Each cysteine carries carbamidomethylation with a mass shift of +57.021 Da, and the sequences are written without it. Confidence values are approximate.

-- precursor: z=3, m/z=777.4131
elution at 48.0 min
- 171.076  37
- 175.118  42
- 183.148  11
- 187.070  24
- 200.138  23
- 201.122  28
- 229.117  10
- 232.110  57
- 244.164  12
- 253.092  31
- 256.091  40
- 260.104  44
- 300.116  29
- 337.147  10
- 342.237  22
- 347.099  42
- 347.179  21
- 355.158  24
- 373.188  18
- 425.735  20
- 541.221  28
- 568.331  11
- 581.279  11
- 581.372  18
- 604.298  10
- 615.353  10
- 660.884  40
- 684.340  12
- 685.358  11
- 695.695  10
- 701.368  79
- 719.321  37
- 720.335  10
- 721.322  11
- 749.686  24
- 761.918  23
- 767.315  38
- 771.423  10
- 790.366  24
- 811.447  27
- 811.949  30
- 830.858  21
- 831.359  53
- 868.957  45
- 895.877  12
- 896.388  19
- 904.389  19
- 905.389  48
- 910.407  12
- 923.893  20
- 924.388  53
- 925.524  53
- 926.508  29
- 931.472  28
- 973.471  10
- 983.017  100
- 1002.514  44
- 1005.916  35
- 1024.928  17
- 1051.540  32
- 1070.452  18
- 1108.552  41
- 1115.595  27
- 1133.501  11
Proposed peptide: NLHDLDVSDNQLERVPPVIR with an M+1 precursor
Posterior probability: 0.85
Molecular formula: C100H165N31O33
Share of listed intensity explained: 28%
Backbone bonds with an ion: 8 of 19
From protein: Vasorin (VASN, Q6EMK4)
Peak annotations:
* 175.118 = y1
* 581.372 = y5
* 660.884 = y11²⁺
* 761.918 = y13²⁺
* 811.447 = y14²⁺
* 868.957 = y15²⁺
* 983.017 = y17²⁺
* 1051.540 = y18²⁺
* 701.368 = y18³⁺
* 347.179 = b3-H2O
* 790.366 = b7-NH3
* 200.138 = a2
* 811.949 = y14²⁺ iso1

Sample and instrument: The biological source of the sample is Homo sapiens. Sample details: material: urine; method: MStern blot, Q Exactive, 75 min gradient, DDA. The enzyme used for digestion was trypsin. Fragmentation: HCD.